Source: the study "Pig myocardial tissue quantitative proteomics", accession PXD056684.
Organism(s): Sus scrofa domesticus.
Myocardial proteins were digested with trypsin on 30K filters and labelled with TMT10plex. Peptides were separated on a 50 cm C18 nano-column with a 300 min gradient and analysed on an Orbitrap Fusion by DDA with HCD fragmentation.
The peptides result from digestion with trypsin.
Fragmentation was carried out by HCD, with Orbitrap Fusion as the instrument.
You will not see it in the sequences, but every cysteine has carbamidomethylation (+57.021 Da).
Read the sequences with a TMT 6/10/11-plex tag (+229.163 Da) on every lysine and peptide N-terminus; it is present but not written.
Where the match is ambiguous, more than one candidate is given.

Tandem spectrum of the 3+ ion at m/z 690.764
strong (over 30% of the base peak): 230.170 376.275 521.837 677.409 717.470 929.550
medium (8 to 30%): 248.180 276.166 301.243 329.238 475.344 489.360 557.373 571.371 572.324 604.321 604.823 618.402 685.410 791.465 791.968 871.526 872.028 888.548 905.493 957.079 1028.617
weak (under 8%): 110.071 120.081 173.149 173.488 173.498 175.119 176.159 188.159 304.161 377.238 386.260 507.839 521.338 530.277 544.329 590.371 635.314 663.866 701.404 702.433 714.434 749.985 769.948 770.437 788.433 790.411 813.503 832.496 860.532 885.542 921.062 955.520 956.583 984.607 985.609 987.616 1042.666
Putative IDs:
1. VGGEIKVPDVELK	0.99
Chemical formula: C86[13C]12H167N18[15N]3O26
Backbone bonds with an ion: 11 of 12
Residues whose order the peaks leave open: G3-E4
Assignments: tag ion 230.170 | a1 301.243 | b1 329.238 | y1 376.275 | b2 386.260 | y2 489.360 | b6²⁺ 521.837 | a4 544.329 | b7²⁺ 571.371 | b4 572.324 | y3 618.402 | b9²⁺ 677.409 | b5 685.410 | y4 717.470 | y9²⁺ 749.985 | b11²⁺ 791.465 | b11²⁺ iso1 791.968 | y5 832.496 | y12²⁺ 871.526 | y12²⁺ iso1 872.028 | y6 929.550 | y7 1028.617 | b6 1042.666